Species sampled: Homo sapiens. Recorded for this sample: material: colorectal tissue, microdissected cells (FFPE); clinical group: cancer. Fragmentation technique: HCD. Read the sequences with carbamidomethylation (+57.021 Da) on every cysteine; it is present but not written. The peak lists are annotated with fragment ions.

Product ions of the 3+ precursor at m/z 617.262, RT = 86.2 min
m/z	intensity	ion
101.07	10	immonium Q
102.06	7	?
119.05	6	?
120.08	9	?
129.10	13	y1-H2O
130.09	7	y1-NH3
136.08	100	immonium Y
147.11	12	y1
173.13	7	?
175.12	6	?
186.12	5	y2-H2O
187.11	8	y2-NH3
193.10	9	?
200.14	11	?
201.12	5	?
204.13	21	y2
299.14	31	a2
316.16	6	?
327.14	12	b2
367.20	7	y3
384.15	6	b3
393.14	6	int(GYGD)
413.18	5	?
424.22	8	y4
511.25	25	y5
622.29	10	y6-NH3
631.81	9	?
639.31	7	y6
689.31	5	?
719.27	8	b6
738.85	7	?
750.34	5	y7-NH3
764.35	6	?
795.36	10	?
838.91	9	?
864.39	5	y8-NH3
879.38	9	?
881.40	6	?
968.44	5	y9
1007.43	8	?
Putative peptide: YYGYGDYSNQQSGYGK
Confidence: 0.99
Lower-ranked matches: none in contention
PTMs: none
Calculated mass: 1848.7591 Da
Backbone bonds with an ion: 10 of 15
Taxon: Homo sapiens
Measured neutral mass: 1848.764 Da